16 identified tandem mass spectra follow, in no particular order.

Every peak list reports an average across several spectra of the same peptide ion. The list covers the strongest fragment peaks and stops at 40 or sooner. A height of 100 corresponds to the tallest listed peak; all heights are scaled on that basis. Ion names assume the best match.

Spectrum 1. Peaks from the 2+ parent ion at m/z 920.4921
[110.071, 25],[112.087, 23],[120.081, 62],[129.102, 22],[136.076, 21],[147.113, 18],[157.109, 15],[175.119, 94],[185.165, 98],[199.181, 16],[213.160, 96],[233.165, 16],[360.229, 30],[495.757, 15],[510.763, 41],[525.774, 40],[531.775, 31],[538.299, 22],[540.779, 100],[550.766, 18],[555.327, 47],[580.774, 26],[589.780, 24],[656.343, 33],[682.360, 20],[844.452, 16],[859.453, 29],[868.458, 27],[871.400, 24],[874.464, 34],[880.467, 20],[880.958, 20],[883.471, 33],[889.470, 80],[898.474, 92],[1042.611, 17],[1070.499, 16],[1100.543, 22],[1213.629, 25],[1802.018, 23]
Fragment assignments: 175.119 (y1+), 555.327 (y5+), 1042.611 (y10+), 213.160 (b2+), 360.229 (b3+), 157.109 (y1-H2O+), 538.299 (y5-NH3+), 589.780 (y11-NH3++), 185.165 (a2+), 112.087 (immonium R-NH3), 120.081 (immonium F)
Peptide candidates:
1. VIFLTADAFGVLPPVSR plus a potassium ion in place of a proton (+37.956 Da), site not determined: 0.90

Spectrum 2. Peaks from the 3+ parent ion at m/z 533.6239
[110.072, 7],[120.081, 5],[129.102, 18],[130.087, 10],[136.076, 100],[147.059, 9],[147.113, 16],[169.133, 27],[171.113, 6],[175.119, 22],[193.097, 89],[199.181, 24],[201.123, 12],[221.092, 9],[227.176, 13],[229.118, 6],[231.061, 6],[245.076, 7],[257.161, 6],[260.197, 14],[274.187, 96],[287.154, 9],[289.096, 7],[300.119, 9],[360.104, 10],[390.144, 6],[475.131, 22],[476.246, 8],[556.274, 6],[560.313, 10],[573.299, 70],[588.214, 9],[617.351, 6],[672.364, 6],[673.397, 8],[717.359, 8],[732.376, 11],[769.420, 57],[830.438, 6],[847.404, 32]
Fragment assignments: 175.119 (y1+), 274.187 (y2+), 476.246 (y4+), 573.299 (y5+), 287.154 (y5++), 672.364 (y6+), 769.420 (y7+), 227.176 (b2+), 717.359 (b6+), 830.438 (b7+), 257.161 (y2-NH3+), 556.274 (y5-NH3+), 199.181 (a2+), 289.096 (internal-C(pam)N), 300.119 (internal-PSD), 390.144 (internal-TC(pam)N)
Peptide candidates:
1. LLTTC(pam)NIPVPSDVR: 0.99
Monoisotopic mass: 1597.8498 Da
Share of listed intensity explained: 44%
Backbone bonds with an ion: 8 of 13
Residues whose order the peaks leave open: T3-N6, S11-D12

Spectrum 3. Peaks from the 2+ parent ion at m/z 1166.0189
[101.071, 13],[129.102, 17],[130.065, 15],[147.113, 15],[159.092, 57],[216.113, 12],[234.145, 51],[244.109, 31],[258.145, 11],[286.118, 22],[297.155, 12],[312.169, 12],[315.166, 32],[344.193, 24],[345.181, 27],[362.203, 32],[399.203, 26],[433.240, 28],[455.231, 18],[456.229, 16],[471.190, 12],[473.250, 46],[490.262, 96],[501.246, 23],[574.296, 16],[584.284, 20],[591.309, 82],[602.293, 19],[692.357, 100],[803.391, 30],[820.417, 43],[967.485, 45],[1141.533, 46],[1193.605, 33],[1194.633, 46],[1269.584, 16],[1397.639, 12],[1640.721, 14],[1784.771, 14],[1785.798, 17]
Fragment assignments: 147.113 (y1+), 234.145 (y2+), 362.203 (y3+), 433.240 (y4+), 490.262 (y5+), 591.309 (y6+), 692.357 (y7+), 820.417 (y8+), 967.485 (y9+), 258.145 (b3+), 315.166 (b4+), 501.246 (b5+), 602.293 (b6+), 129.102 (y1-H2O+), 344.193 (y3-H2O+), 345.181 (y3-NH3+), 297.155 (b4-H2O+), 584.284 (b6-H2O+), 473.250 (a5+), 574.296 (a6+), 216.113 (internal-GW-CO), 244.109 (internal-GW), 101.071 (immonium Q), 159.092 (immonium W)
Peptide candidates:
1. SGIGWTGSGGEQQC(ox)FQTTGAQSK: 0.99
Monoisotopic mass: 2330.0233 Da
Share of listed intensity explained: 71%
Backbone bonds with an ion: 13 of 22
Residues whose order the peaks leave open: S1-I3, G7-C14

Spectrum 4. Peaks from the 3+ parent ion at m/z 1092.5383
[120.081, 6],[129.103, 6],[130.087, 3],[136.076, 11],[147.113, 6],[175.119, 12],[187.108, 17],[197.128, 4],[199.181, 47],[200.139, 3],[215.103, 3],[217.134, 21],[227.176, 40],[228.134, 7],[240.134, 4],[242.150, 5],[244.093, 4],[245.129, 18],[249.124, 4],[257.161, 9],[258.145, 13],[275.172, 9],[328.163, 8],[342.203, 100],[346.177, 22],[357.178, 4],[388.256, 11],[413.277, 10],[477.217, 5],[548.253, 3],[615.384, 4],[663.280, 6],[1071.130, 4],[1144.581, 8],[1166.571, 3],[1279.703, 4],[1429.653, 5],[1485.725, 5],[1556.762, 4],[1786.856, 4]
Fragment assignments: 147.113 (y1+), 275.172 (y2+), 388.256 (y3+), 615.384 (y5+), 1166.571 (y10+), 1485.725 (y13+), 1556.762 (y14+), 1786.856 (y16+), 227.176 (b2+), 342.203 (b3+), 129.103 (y1-H2O+), 130.087 (y1-NH3+), 257.161 (y2-H2O+), 258.145 (y2-NH3+), 199.181 (a2+), 187.108 (internal-DV-CO), 197.128 (internal-VP), 200.139 (internal-NI-CO), 215.103 (internal-DV), 217.134 (internal-PF-CO), 228.134 (internal-NI), 242.150 (internal-IQ), 244.093 (internal-EN), 245.129 (internal-PF), 249.124 (internal-FT), 328.163 (internal-PFT-H2O), 346.177 (internal-PFT), 357.178 (internal-ENI), 477.217 (internal-PFTM), 548.253 (internal-PFTMA), 663.280 (internal-PFTMAD), 120.081 (immonium F), 136.076 (immonium Y)
Peptide candidates:
1. LLDVPFTMADATTLTEAGYVGEDVENIIQK + a sodium ion in place of a proton (+21.982 Da) (site open): 0.90

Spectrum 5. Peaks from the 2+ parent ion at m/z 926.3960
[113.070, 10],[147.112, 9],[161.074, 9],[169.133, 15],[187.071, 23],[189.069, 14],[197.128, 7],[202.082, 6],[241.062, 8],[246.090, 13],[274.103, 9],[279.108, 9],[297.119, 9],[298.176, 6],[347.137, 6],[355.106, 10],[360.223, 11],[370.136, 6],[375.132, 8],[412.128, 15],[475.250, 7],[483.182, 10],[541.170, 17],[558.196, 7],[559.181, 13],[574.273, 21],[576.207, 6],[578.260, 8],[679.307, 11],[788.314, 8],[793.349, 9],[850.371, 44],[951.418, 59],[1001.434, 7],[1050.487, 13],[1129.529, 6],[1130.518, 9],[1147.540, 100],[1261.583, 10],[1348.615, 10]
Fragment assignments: 147.112 (y1+), 360.223 (y3+), 475.250 (y4+), 850.371 (y7+)
Peptide candidates:
1. (prop)-GM(ox)GESNPVTGNTC(cam)DNVK: 0.85
Monoisotopic mass: 1850.7775 Da
Share of listed intensity explained: 12%
Backbone bonds with an ion: 4 of 16
Residues whose order the peaks leave open: G1-G10, N11-C13, N15-V16

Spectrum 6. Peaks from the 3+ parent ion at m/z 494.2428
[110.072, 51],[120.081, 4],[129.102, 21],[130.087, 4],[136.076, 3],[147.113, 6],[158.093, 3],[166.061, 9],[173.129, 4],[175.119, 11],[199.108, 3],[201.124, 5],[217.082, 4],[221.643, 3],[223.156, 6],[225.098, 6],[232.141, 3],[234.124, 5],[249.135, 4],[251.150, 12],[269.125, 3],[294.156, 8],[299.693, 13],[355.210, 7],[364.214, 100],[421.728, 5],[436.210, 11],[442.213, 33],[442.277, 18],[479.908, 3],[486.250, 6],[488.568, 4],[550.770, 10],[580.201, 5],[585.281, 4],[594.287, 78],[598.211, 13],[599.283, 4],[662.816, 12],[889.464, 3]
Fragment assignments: 175.119 (y1+), 232.141 (y2+), 442.277 (y4+), 221.643 (y4++), 299.693 (y5++), 364.214 (y6++), 421.728 (y7++), 486.250 (y8++), 550.770 (y9++), 594.287 (y10++), 662.816 (y11++), 442.213 (y11+++), 294.156 (b2+), 158.093 (y1-NH3+), 355.210 (y6-H2O++), 585.281 (y10-H2O++), 129.102 (a1+), 488.568 (prec-NH3+++), 217.082 (internal-SE), 225.098 (internal-HS), 110.072 (immonium H)
Peptide candidates:
1. (carb)-IHSEEDERPIGR: 0.99
Monoisotopic mass: 1479.7066 Da
Share of listed intensity explained: 79%
Backbone bonds with an ion: 10 of 11
Residues whose order the peaks leave open: P9-I10

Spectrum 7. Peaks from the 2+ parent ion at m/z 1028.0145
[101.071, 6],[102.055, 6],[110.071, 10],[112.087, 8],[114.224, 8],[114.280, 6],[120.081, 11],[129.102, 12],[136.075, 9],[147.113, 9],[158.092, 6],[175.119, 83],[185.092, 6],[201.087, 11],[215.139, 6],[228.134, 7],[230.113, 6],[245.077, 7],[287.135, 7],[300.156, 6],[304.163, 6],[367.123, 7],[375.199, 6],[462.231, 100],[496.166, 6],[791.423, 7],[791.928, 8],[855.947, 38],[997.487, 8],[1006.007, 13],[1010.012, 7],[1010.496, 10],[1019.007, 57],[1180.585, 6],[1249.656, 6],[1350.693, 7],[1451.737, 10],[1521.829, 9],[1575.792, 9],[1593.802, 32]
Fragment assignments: 175.119 (y1+), 304.163 (y2+), 375.199 (y3+), 462.231 (y4+), 230.113 (b2+), 367.123 (b3+), 496.166 (b4+), 1593.802 (b15+), 158.092 (y1-NH3+), 287.135 (y2-NH3+), 1575.792 (b15-H2O+), 101.071 (a1+), 1019.007 (prec-H2O++), 201.087 (internal-AE), 215.139 (internal-LT), 102.055 (immonium E), 112.087 (immonium R-NH3)
Peptide candidates:
1. QTDELTGLSSLVVLDSAER + a sodium ion in place of a proton (+21.982 Da) (site open): 0.90

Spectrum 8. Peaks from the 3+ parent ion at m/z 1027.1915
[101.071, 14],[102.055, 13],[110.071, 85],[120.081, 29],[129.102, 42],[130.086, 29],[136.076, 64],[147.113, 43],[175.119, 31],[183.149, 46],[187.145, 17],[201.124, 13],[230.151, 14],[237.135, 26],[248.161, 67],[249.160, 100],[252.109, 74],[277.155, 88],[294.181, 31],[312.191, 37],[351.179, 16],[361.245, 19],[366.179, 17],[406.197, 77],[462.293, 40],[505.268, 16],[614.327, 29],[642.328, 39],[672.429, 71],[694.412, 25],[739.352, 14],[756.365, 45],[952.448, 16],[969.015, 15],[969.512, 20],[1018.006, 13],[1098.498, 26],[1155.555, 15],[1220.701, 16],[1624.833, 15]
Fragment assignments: 147.113 (y1+), 248.161 (y2+), 361.245 (y3+), 462.293 (y4+), 672.429 (y6+), 277.155 (b2+), 406.197 (b3+), 505.268 (b4+), 642.328 (b5+), 756.365 (b6+), 739.352 (b13++), 1098.498 (b19++), 129.102 (y1-H2O+), 130.086 (y1-NH3+), 230.151 (y2-H2O+), 249.160 (a2+), 614.327 (a5+), 201.124 (internal-LS), 237.135 (internal-VH), 252.109 (internal-HN), 294.181 (internal-PIT-H2O), 312.191 (internal-PIT), 351.179 (internal-VHN), 366.179 (internal-EVH), 101.071 (immonium Q), 102.055 (immonium E), 110.071 (immonium H), 120.081 (immonium F), 136.076 (immonium Y)
Peptide candidates:
1. YIEVHNPLSTTEAQFEGQEIVPITLTK and a sodium ion in place of a proton (+21.982 Da), position not fixed by the fragments: 0.90

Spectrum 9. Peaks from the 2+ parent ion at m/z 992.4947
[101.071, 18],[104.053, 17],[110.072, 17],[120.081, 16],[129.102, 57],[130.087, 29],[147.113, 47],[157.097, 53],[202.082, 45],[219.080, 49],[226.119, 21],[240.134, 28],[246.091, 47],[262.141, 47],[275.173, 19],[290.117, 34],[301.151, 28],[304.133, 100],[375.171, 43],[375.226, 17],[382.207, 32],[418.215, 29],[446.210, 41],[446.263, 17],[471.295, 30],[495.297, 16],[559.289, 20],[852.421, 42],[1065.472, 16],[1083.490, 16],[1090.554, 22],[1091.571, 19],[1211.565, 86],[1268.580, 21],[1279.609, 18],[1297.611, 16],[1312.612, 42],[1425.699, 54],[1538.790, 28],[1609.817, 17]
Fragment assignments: 147.113 (y1+), 852.421 (y7+), 1211.565 (y10+), 1312.612 (y11+), 1425.699 (y12+), 1538.790 (y13+), 1609.817 (y14+), 157.097 (b2+), 304.133 (b3+), 375.171 (b4+), 446.210 (b5+), 559.289 (b6+), 130.087 (y1-NH3+), 240.134 (b3-CH4SO+), 382.207 (b5-CH4SO+), 495.297 (b6-CH4SO+), 129.102 (a2+), 418.215 (a5+), 219.080 (internal-M(ox)A), 290.117 (internal-M(ox)AA), 101.071 (immonium Q), 104.053 (immonium M), 120.081 (immonium F)
Peptide candidates:
1. GVM(ox)AALLTPFDQQQALDK and a sodium ion in place of a proton (+21.982 Da), position not fixed by the fragments: 0.99

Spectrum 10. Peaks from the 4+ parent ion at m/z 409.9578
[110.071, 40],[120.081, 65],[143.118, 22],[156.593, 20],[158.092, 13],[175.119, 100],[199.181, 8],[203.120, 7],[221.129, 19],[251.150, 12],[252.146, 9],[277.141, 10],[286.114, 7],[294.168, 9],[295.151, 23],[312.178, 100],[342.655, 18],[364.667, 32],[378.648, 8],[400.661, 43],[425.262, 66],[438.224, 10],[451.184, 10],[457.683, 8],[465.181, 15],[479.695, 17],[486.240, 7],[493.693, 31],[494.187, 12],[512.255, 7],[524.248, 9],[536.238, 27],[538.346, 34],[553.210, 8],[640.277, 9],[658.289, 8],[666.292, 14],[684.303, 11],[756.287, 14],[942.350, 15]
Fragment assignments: 175.119 (y1+), 312.178 (y2+), 156.593 (y2++), 425.262 (y3+), 538.346 (y4+), 524.248 (y9++), 158.092 (y1-NH3+), 294.168 (y2-H2O+), 295.151 (y2-NH3+), 251.150 (internal-LH), 110.071 (immonium H), 120.081 (immonium F)
Peptide candidates:
1. ITFIDGDEGILLHR, carrying a potassium ion in place of a proton (+37.956 Da) at an undetermined site: 0.90

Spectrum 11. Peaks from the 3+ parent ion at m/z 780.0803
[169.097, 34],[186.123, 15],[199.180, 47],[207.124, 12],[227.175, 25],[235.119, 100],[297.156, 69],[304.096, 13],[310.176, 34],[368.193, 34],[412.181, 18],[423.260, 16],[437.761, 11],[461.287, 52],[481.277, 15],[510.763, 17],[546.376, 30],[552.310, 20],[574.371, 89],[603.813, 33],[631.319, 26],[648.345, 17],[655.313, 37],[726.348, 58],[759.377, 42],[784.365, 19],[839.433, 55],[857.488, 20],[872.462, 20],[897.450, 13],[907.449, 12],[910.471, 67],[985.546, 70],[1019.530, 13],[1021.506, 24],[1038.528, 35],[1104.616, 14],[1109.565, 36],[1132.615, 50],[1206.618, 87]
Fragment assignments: 310.176 (y2+), 423.260 (y3+), 655.313 (y5+), 726.348 (y6+), 839.433 (y7+), 910.471 (y8+), 1038.528 (y9+), 1109.565 (y10+), 1206.618 (y11+), 603.813 (y11++), 227.175 (b2+), 461.287 (b4+), 574.371 (b5+), 857.488 (b8+), 985.546 (b9+), 1132.615 (b10+), 1021.506 (y9-NH3+), 510.763 (y9-H2O++), 199.180 (a2+), 546.376 (a5+), 1104.616 (a10+), 169.097 (internal-PA), 207.124 (internal-PH-CO), 235.119 (internal-PH), 297.156 (internal-PAQ), 304.096 (internal-ACE), 368.193 (internal-PAQA), 412.181 (internal-PADQ), 481.277 (internal-PAQAL), 552.310 (internal-PAQALA), 631.319 (internal-PHIPAD)
Peptide candidates:
1. LLPHIPADQFPAQALACELYK: 0.99
Monoisotopic mass: 2337.2191 Da
Share of listed intensity explained: 88%
Backbone bonds with an ion: 14 of 20
Residues whose order the peaks leave open: P3-H4, P6-D8, C17-E18, Y20-K21

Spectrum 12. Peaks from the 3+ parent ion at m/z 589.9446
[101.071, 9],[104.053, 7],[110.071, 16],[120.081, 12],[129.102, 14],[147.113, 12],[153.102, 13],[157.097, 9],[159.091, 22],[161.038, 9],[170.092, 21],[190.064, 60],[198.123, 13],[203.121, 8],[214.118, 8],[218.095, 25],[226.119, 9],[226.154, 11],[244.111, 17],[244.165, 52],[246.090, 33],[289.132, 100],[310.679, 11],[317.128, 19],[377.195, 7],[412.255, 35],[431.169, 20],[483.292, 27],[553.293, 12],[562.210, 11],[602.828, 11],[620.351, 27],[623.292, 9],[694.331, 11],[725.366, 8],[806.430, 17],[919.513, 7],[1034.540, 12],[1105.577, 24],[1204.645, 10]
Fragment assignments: 147.113 (y1+), 244.165 (y2+), 412.255 (y4+), 483.292 (y5+), 620.351 (y6+), 310.679 (y6++), 129.102 (y1-H2O+), 226.154 (y2-H2O+), 377.195 (internal-HAPA), 104.053 (immonium M), 110.071 (immonium H), 159.091 (immonium W)
Peptide candidates:
1. C(cm)VNMVADLW(cm)HAPAPK: 0.90
Monoisotopic mass: 1766.8120 Da
Share of listed intensity explained: 32%
Backbone bonds with an ion: 5 of 14
Residues whose order the peaks leave open: C1-W9, P12-A13

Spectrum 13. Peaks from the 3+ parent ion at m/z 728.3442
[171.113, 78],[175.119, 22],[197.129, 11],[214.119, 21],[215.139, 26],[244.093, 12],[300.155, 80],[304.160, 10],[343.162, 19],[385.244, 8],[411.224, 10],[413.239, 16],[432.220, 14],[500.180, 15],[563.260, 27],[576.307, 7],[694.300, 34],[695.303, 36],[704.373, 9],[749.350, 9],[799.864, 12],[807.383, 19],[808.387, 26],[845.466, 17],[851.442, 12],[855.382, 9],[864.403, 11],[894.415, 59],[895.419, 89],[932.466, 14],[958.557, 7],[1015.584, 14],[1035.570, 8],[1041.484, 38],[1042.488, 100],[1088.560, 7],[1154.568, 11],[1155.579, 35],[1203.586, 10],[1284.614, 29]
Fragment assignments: 932.466 (y8+), 1088.560 (y10+), 1203.586 (y11+), 749.350 (y13++), 864.403 (y15++), 1042.488 (y18++), 214.119 (b2+), 343.162 (b3+), 855.382 (y15-H2O++)
Peptide candidates:
1. VNEIETYMDGVHLICTTAK(mmts): 0.99
Monoisotopic mass: 2182.0108 Da
Share of listed intensity explained: 20%
Backbone bonds with an ion: 8 of 18
Residues whose order the peaks leave open: E5-T6, Y7-M8, G10-V11, H12-K19

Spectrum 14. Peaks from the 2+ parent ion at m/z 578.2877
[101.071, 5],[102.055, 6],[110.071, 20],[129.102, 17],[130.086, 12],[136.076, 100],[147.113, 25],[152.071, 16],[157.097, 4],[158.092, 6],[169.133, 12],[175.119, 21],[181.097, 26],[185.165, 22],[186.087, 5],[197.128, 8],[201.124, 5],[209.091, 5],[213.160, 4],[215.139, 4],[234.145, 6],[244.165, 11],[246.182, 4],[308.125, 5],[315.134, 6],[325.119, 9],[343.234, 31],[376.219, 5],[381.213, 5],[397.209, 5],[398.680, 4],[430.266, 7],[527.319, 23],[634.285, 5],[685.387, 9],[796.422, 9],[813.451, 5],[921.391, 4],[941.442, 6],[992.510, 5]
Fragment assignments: 147.113 (y1+), 246.182 (y2+), 343.234 (y3+), 430.266 (y4+), 527.319 (y5+), 685.387 (y7+), 813.451 (y8+), 992.510 (y9+), 129.102 (y1-H2O+), 130.086 (y1-NH3+), 796.422 (y8-NH3+), 325.119 (b2-H2O+), 315.134 (a2+), 158.092 (internal-QG-CO), 169.133 (internal-PV-CO), 186.087 (internal-QG), 197.128 (internal-PV), 308.125 (internal-Y(ox)Q), 381.213 (internal-PSPV), 101.071 (immonium Q), 136.076 (immonium Y)
Peptide candidates:
1. YY(ox)QGTPSPVK: 0.99
Monoisotopic mass: 1154.5608 Da
Share of listed intensity explained: 63%
Backbone bonds with an ion: 8 of 9
Residues whose order the peaks leave open: G4-T5

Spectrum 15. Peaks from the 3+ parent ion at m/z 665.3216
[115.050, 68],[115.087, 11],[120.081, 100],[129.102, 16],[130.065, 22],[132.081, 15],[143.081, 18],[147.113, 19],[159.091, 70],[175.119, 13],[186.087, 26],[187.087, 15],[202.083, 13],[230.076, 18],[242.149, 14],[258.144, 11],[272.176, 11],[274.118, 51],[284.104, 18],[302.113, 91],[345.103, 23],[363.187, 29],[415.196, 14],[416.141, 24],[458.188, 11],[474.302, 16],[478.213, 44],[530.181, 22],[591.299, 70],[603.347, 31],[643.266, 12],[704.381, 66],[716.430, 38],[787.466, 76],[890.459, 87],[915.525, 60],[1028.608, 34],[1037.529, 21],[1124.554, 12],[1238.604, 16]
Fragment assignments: 147.113 (y1+), 363.187 (y3+), 478.213 (y4+), 591.299 (y5+), 704.381 (y6+), 890.459 (y7+), 1037.529 (y8+), 1124.554 (y9+), 1238.604 (y10+), 115.050 (b1+), 186.087 (b2+), 530.181 (b5+), 643.266 (b6+), 129.102 (y1-H2O+), 258.144 (y2-H2O+), 202.083 (internal-NS), 230.076 (internal-ND), 345.103 (internal-NDD), 416.141 (internal-ANDD), 458.188 (internal-NDDL), 120.081 (immonium F), 159.091 (immonium W)
Peptide candidates:
1. (carb)-AANDDLLNSFWLLDSEK: 0.99
Monoisotopic mass: 1992.9429 Da
Share of listed intensity explained: 59%
Backbone bonds with an ion: 13 of 16
Residues whose order the peaks leave open: N3-D5, S15-E16

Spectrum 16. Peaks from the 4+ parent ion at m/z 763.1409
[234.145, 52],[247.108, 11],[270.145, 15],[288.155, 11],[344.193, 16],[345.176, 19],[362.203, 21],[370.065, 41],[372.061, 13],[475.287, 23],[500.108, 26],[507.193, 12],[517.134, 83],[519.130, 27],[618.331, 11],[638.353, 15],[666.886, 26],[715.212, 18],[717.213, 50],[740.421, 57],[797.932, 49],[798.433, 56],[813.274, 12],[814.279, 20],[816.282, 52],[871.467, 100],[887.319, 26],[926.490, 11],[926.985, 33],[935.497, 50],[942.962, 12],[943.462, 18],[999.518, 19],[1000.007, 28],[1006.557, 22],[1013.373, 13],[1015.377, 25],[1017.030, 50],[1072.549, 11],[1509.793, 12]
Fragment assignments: 234.145 (y2+), 362.203 (y3+), 475.287 (y4+), 638.353 (y5+), 1006.557 (y9+), 666.886 (y12++), 740.421 (y13++), 797.932 (y14++), 871.467 (y15++), 935.497 (y16++), 1017.030 (y17++), 344.193 (y3-H2O+), 345.176 (y3-NH3+), 926.490 (y16-H2O++), 926.985 (y16-NH3++), 1072.549 (y18-NH3++), 798.433 (y14++ iso1)
Peptide candidates:
1. TQNFEVVAQYQFDFGLRPSIAYLQSK: 0.90
Monoisotopic mass: 3048.5345 Da
Share of listed intensity explained: 53%
Backbone bonds with an ion: 11 of 25
Residues whose order the peaks leave open: T1-Q9, G15-R17, P18-A21, S25-K26

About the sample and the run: The sample was obtained from Escherichia coli. Ions fragmented via HCD.